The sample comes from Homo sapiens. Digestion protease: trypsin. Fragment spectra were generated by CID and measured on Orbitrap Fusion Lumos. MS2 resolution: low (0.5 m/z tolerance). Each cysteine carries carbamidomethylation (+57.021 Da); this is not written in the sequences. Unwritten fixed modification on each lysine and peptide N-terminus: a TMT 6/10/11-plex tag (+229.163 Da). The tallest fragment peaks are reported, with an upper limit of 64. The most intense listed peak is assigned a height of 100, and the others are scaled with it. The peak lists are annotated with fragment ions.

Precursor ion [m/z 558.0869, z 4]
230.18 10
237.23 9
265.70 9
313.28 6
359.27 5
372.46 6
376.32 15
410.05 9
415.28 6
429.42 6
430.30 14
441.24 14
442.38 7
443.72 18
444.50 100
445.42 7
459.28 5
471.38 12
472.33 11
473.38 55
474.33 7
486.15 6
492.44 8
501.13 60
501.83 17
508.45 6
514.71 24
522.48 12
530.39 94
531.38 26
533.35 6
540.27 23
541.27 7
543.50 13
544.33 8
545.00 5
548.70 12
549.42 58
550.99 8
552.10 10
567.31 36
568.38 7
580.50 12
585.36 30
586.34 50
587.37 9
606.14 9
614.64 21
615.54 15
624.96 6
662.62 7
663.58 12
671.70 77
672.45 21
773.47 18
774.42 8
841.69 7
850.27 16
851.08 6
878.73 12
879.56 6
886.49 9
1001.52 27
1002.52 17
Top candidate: no confident match
Observed mass: 2228.318 Da